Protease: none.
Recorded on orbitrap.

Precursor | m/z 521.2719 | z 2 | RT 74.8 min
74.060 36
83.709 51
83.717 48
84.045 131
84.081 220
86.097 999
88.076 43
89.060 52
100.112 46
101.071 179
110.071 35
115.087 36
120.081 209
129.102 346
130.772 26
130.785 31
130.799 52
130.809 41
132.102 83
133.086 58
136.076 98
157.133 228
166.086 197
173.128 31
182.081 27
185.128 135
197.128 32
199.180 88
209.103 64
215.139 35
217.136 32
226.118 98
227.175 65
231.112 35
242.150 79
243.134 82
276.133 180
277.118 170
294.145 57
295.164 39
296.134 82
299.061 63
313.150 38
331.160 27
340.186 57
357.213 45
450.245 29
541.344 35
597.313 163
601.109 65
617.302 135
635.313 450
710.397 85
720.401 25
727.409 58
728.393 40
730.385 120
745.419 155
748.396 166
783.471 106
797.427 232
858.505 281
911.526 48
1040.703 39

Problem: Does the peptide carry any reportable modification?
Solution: None to report.

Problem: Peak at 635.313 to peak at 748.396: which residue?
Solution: That is a gap of 113.083, so it matches leucine or isoleucine (L/I) (residue mass 113.084).

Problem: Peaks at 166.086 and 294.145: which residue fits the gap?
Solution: The spacing of 128.059 matches glutamine (Q), whose residue mass is 128.059.

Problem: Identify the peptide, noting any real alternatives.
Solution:
#1 AHSPELLQF (confident)

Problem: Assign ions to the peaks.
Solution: imm. E-H2O at 84.045; imm. L/I at 86.097; imm. Q at 101.071; imm. H at 110.071; imm. F at 120.081; y1 at 166.086; b2 at 209.103; y2-H2O at 276.133; y2-NH3 at 277.118; y2 at 294.145; b3 at 296.134; int(PEL) at 340.186; b6-H2O at 617.302; b6 at 635.313; a7 at 720.401; y6-H2O at 728.393; b7-H2O at 730.385; b7 at 748.396

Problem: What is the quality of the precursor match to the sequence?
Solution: Error +0.1 ppm vs. calculated m/z 521.2718.